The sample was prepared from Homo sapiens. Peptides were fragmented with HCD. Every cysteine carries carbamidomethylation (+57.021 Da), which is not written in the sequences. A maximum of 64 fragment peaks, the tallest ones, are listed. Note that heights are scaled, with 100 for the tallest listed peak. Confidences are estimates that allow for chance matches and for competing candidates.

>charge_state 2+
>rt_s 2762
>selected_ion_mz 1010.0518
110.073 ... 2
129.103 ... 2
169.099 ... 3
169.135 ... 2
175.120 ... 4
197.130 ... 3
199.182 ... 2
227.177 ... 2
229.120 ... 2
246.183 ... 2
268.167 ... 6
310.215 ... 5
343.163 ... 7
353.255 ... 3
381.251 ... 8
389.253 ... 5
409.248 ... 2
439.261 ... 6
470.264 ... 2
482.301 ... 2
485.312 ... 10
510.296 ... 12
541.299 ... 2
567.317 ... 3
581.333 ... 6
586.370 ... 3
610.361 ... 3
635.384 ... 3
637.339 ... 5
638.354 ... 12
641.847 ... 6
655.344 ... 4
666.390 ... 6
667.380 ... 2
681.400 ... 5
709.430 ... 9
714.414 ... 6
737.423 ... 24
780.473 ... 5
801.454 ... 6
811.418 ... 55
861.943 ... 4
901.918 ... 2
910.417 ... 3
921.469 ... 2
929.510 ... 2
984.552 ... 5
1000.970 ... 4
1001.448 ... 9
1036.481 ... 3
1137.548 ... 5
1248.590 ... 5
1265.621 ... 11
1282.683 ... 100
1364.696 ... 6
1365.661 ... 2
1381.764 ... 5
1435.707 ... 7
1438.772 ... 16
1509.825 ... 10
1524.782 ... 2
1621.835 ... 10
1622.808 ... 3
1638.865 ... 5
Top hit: APVLEAGVPQQQSPLDLTR [near certain]
Modified residues: none
Calculated mass: 2018.0797 Da
Precursor mass error: +4.6 ppm
Bonds covered: 12 of 18
From protein: Tumor necrosis factor receptor superfamily member 3 (LTBR, P36941)
Taxon: Homo sapiens
Observed mass: 2018.089 Da
Residues the ladder does not order: A1-P2, P9-Q11, P14-D16, L17-T18
Peak annotations:
ion	m/z
b2	169.099
PV-28 internal	169.135
y1	175.120
PV internal	197.130
LD internal	229.120
b3	268.167
PVL internal	310.215
a4	353.255
b4	381.251
y3	389.253
PVLE internal	439.261
a5	482.301
b5	510.296
PVLEAG internal	567.317
b6	581.333
a7	610.361
b7	638.354
y11^2+	641.847
a8	709.430
y6	714.414
b8	737.423
y7	801.454
y15-17^2+	811.418
y8	929.510
y11	1282.683
y12	1381.764
y13	1438.772
y14	1509.825
y15-17	1621.835
y15	1638.865